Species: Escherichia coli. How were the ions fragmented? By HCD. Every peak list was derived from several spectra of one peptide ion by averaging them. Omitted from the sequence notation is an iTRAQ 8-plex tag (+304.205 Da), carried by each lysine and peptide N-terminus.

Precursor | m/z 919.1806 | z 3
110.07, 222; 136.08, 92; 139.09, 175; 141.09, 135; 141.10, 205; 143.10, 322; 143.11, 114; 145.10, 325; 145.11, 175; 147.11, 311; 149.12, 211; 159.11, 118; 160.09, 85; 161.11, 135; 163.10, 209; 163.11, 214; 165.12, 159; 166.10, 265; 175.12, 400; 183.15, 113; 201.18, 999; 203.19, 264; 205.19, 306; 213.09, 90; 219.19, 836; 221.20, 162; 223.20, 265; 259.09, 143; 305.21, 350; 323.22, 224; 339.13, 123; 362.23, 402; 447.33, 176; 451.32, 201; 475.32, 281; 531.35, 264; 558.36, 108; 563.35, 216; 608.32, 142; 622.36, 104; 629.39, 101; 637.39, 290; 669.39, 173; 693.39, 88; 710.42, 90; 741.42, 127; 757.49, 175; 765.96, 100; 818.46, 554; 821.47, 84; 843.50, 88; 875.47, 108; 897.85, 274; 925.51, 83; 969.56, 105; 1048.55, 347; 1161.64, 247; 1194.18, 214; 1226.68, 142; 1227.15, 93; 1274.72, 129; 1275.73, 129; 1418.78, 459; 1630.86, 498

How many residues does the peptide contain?
Peptide length = 20 residues.

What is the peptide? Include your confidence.
GLM(+15.99)AKPDGSIIETPITANFR - very strong

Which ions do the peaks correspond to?
818.46 = y_7 | 1630.86 = y_15 | 1418.78 = y_13 | 362.23 = b_1 | 175.12 = y_1 | 305.21 = cleaved tag | 1048.55 = y_9 | 475.32 = b_2 | 897.85 = precursor-CH4SO^3+ | 1161.64 = y_10 | 563.35 = b_5^2+ | 447.33 = a_2 | 669.39 = b_7^2+ | 608.32 = y_5 | 1275.73 = y_11 isotope | 1274.72 = y_11 | 741.42 = b_9^2+ | 558.36 = b_3-CH4SO | 969.56 = b_13^2+ | 622.36 = b_3 | 629.39 = b_4-CH4SO | 693.39 = b_4

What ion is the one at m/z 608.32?
It is y_5 at m/z 608.32: the last 5 residues (TANFR), charge 1+.